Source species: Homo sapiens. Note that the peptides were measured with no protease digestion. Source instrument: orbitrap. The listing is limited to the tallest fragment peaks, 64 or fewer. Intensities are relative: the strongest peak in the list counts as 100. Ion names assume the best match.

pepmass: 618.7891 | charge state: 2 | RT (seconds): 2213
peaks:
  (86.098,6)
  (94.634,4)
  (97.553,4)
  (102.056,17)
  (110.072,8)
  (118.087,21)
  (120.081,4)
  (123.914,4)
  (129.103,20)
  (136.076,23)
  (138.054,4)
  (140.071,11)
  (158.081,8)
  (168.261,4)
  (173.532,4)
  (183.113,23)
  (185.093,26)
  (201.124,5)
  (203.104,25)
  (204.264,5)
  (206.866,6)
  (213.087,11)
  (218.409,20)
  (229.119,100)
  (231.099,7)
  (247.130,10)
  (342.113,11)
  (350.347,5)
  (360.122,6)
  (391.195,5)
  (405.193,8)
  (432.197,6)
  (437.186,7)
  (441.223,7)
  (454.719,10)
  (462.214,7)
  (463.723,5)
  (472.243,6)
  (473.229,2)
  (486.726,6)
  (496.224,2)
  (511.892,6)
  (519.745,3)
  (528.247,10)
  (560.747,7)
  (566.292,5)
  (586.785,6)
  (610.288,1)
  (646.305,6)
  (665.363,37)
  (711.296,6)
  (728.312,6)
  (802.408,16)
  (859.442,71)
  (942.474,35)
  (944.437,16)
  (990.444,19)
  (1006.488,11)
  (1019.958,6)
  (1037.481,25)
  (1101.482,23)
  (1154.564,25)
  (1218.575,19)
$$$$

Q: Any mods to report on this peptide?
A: Yes; oxidation on M3.

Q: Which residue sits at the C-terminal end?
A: Valine [V].

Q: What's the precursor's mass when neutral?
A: Subtract 1.00728 from the m/z and multiply the result by 2: 1235.564 Da.

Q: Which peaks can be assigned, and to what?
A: [(102.056, "a1"), (110.072, "Imm-H"), (118.087, "y1"), (136.076, "Imm-Y"), (203.104, "a2"), (213.087, "b2-H2O"), (229.119, "y2-H2O"), (231.099, "b2"), (247.130, "y2"), (360.122, "b3-H2O"), (437.186, "b7-H2O++"), (486.726, "b8-H2O++"), (665.363, "y5"), (711.296, "b6-NH3"), (728.312, "b6"), (802.408, "y6"), (859.442, "y7"), (942.474, "y8-CH4SO"), (990.444, "b8"), (1006.488, "y8"), (1101.482, "b9-H2O")]

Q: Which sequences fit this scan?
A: ETM[Oxidation]GHRYVEV
Estimated probability: 99%
Other contenders: none

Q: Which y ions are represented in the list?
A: y1, y2, y5, y6, y7 and y8.

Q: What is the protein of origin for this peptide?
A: Heterogeneous nuclear ribonucleoprotein H (HNRNPH1, P31943), residues 76 to 85 (other genes whose proteins hold it: 1).